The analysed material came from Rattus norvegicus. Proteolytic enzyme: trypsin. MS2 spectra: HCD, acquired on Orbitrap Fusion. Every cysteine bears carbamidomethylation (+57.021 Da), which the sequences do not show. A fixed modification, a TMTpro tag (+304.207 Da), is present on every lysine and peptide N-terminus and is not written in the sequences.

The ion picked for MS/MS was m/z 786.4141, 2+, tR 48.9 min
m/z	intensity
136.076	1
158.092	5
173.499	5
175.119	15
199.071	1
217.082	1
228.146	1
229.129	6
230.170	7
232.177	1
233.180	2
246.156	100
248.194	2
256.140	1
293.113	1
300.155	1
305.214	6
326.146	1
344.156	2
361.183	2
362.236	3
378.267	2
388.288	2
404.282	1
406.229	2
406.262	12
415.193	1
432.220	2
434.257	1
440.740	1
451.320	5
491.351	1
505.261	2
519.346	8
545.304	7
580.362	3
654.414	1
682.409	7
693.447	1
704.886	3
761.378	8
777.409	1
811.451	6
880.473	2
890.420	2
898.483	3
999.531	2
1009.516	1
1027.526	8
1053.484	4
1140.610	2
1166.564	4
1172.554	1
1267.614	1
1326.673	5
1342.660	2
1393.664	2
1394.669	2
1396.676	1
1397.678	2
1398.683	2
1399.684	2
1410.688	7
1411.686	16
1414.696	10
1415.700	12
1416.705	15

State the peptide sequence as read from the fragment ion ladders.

The precursor has m/z 786.4141 and charge 2+, which gives a neutral mass of 1570.814 Da.

The y series goes from the C-terminus, and its starting value is water plus a proton (19.018):
y1 175.119: +156.101 = R
y2 246.156: +71.037 = A
y3 361.183: +115.027 = D
y4 432.220: +71.037 = A
y5 545.304: +113.084 = L/I
y7 761.378: +216.074 = a gap, perhaps D + T, or E + S
y8 890.420: +129.042 = E
y9 1053.484: +163.064 = Y
y10 1166.564: +113.080 = L/I
Remaining mass between the last y ion and MH+: 405.26 = T with the terminal +304.21

The b ions, taken from the N-terminus, build up from a proton (1.007):
b1 406.262: +405.255 = T with the terminal +304.21
b2 519.346: +113.084 = L/I
b3 682.409: +163.063 = Y
b4 811.451: +129.042 = E
b5 898.483: +87.032 = S
b6 1027.526: +129.043 = E
b7 1140.610: +113.084 = L/I
b(n) 1326.673: +186.063 = a gap, perhaps W, or A + D, or E + G
Spacing between the final b ion and MH+ minus water: 227.14 = a gap, perhaps A + R, or L/I + N, or Q + V

Sequence matched: TLYESELADAR (theoretical mass 1570.816 Da). These steps cannot tell L from I.

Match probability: 0.99
Marked peaks:
Y immonium 136.076
y1-NH3 158.092
y1 175.119
ES-H2O internal 199.071
ES internal 217.082
y2-H2O 228.146
y2-NH3 229.129
y2 246.156
YE internal 293.113
LAD internal 300.155
intact tag 305.214
y3-NH3 344.156
y3 361.183
a1 378.267
b1 406.262
y4-NH3 415.193
y4 432.220
a2 491.351
b2 519.346
y5 545.304
a3 654.414
b3 682.409
y7 761.378
precursor-H2O²⁺ 777.409
b4 811.451
b5-H2O 880.473
y8 890.420
b5 898.483
a6 999.531
b6-H2O 1009.516
b6 1027.526
y9 1053.484
b7 1140.610
y10 1166.564
b9 1326.673